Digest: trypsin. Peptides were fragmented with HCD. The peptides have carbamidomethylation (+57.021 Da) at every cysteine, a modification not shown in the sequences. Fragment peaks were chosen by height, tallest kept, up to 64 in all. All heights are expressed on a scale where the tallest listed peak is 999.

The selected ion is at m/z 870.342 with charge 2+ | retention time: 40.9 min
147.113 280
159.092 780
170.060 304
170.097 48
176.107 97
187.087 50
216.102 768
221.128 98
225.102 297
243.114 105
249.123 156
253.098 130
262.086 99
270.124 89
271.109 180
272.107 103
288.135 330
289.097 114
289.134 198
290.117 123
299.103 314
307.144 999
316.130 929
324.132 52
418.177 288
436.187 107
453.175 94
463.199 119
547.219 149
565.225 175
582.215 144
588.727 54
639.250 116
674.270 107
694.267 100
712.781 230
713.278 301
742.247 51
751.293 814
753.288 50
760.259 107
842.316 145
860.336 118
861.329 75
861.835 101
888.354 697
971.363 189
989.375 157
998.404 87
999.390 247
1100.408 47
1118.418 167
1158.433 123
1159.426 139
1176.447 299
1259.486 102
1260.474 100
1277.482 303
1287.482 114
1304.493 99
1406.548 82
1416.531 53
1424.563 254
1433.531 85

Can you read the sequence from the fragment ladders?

A neutral mass of 1738.669 Da follows from the precursor at m/z 870.342 with charge 2+.

Here is the y series, read from the C-terminus and starting from water plus a proton (19.018):
y1 147.113: +128.095 = K
y2 307.144: +160.031 = C(+57.02)
y3 436.187: +129.043 = E
y4 565.225: +129.038 = E
y5 694.267: +129.042 = E
y6 751.293: +57.026 = G
y7 888.354: +137.061 = H
y9 1176.447: +288.093 = perhaps C(+57.02) + Q (order unknown)
y10 1277.482: +101.035 = T
y11 1424.563: +147.081 = F
Between the last y ion and the whole peptide (MH+): 315.11 = perhaps E + W (order unknown)

b series, reading in from the N-terminus, initial value a proton (1.007):
b2 316.130: +315.123 = perhaps E + W (order unknown)
b3 463.199: +147.069 = F
b? 1304.493: +841.294 = a gap (residues unknown)
b? 1433.531: +129.038 = E
Delta (MH+ - H2O - last b): 288.14 = perhaps C(+57.02) + K (order unknown)

These steps get as far as <315.123>FT<288.093>HGEEECK, leaving the gaps open.

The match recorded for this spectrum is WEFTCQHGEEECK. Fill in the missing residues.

- WE: calculated 315.122, observed 315.123
- C[Carbamidomethyl]Q: calculated 288.089, observed 288.093
The whole peptide comes to 1738.672 Da, against 1738.669 measured.

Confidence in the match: high
Ion assignments:
  147.113 y(1)
  307.144 y(2)
  436.187 y(3)
  565.225 y(4)
  694.267 y(5)
  751.293 y(6)
  888.354 y(7)
  1176.447 y(9)
  588.727 y(9)^2+
  1277.482 y(10)
  639.250 y(10)^2+
  1424.563 y(11)
  712.781 y(11)^2+
  316.130 b(2)
  463.199 b(3)
  1304.493 b(10)
  1433.531 b(11)
  289.134 y(2)-H2O
  290.117 y(2)-NH3
  418.177 y(3)-H2O
  547.219 y(4)-H2O
  998.404 y(8)-H2O
  999.390 y(8)-NH3
  1159.426 y(9)-NH3
  1259.486 y(10)-H2O
  1260.474 y(10)-NH3
  1406.548 y(11)-H2O
  1158.433 b(9)-NH3
  1287.482 b(10)-NH3
  1416.531 b(11)-NH3
  288.135 a(2)
  861.329 precursor-H2O^2+
  861.835 precursor-NH3^2+
  221.128 int. FT-CO
  249.123 int. FT
  262.086 int. TC
  289.097 int. CQ
  324.132 int. HGE
  453.175 int. HGEE
  159.092 imm W
  713.278 y(11)^2+ 13C